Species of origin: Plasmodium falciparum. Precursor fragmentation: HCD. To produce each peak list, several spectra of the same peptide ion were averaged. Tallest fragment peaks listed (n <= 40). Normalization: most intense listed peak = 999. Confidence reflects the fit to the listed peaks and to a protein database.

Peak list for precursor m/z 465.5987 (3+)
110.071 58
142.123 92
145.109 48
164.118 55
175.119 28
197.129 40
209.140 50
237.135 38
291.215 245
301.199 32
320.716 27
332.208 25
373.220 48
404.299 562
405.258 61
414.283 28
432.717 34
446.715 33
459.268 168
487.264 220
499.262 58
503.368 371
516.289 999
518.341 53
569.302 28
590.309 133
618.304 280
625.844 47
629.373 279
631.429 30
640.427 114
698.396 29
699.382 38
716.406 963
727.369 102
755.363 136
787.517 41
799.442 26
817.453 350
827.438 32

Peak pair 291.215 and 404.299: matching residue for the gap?
Between the peaks lies a gap of 113.084, matching leucine or isoleucine (L/I), for which the residue mass is 113.084.

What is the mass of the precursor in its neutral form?
By the relation M = (m/z − 1.00728) × 3, M is 1393.774 Da.

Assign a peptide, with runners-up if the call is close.
(itraq4)-IDNMHHVLK(itraq4)
Est. probability: 99%

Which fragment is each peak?
- y1, 291.22
- y2, 404.30
- y3, 503.37
- y4, 640.43
- y4++, 320.72
- y8++, 569.30
- b2, 373.22
- b3, 487.26
- b4, 618.30
- b5, 755.36
- b6++, 446.72
- a3, 459.27
- a4, 590.31
- a5, 727.37
- imm. H, 110.07
- intact tag, 145.11

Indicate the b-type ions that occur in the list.
b2, b3, b4, b5 and b6.

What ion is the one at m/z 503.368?
What appears at m/z 503.368 is y3, namely the last 3 residues (VLK), charge 1+.

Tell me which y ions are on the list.
y1, y2, y3, y4 and y8.